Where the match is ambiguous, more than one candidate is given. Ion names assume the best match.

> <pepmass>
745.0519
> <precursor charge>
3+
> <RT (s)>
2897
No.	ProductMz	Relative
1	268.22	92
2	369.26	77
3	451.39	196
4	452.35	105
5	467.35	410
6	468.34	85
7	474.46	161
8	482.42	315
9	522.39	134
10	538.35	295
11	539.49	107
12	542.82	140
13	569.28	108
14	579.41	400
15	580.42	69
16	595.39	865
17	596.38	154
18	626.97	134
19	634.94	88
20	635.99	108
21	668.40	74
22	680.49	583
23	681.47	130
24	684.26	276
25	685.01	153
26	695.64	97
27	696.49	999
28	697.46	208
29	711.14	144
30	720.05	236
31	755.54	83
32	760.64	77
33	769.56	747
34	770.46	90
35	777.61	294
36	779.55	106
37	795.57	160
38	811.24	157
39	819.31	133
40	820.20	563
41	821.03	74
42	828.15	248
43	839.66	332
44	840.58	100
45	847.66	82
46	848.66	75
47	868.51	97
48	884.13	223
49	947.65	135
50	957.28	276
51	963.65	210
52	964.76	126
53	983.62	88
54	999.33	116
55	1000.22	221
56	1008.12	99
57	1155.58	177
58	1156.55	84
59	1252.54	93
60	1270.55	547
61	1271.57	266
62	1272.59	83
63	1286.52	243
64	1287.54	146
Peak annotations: y1 = 451.39, y7^2 = 474.46, y2 = 522.39, y3 = 579.41, y3 M+1 = 580.42, b9-H2O^2 = 634.94, y4 = 680.49, y4 M+1 = 681.47, b3 = 684.26, b12^2 = 777.61, y5 = 779.55, b13^2 = 828.15, y14^2 = 839.66, y7 = 947.65, b6 = 999.33, b9 = 1286.52, b9 M+1 = 1287.54
Leading candidate: (+304.21)-M(+31.99)SESLDTADPAVTGAK(+304.21), 90%
Error: -3.0 ppm | Bonds covered: 9 of 15 | From protein: Ras-related protein Rab-3A (Rab3a, P63012) | Residues the ladder does not order: M1-S2, S4-D6, T7-D9, P10-A11

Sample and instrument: The analysed material came from Rattus rattus. Experimental condition: material: INS-1E insulinoma cells; strain: INS-1E. Protease: trypsin. Instrument and fragmentation method: LTQ Orbitrap Velos, CID. Fragment masses are of low resolution, good to about 0.5 m/z.